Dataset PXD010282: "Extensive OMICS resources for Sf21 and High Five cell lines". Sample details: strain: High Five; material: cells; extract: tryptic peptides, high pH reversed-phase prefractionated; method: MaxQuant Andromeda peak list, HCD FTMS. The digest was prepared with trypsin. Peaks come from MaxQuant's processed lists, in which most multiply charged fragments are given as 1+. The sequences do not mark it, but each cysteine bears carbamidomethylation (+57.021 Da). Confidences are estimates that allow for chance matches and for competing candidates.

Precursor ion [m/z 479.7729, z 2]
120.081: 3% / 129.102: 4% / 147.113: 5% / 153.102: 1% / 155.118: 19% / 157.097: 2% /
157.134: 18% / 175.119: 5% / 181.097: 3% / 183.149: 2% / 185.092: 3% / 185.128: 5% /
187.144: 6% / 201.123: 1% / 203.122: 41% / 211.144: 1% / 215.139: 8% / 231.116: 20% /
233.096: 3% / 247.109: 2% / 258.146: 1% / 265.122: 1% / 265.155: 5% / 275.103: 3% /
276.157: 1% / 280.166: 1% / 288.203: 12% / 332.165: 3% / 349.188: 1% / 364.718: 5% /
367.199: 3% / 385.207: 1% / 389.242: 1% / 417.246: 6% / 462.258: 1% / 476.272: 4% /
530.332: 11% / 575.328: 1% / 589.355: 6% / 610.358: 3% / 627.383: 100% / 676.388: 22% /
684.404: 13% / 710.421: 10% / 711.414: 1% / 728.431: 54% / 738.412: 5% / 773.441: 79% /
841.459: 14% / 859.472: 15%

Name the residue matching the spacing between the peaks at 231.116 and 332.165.
A difference of 101.049 is observed; it matches threonine (T), residue mass 101.048.

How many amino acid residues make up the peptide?
Residues: 8.

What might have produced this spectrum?
VMTPLELR
Reliability: 0.99

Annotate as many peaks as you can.
y1 175.119
internal-PL-CO 183.149
a2 203.122
internal-PL 211.144
b2 231.116
internal-MT 233.096
y2 288.203
b3 332.165
y6^2+ 364.718
y3 417.246
y4 530.332
y5-NH3 610.358
y5 627.383
y6-H2O 710.421
y6 728.431
y7-H2O 841.459
y7 859.472

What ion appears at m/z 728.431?
m/z 728.431 is due to y6, that is, the last 6 residues (TPLELR), charge 1+.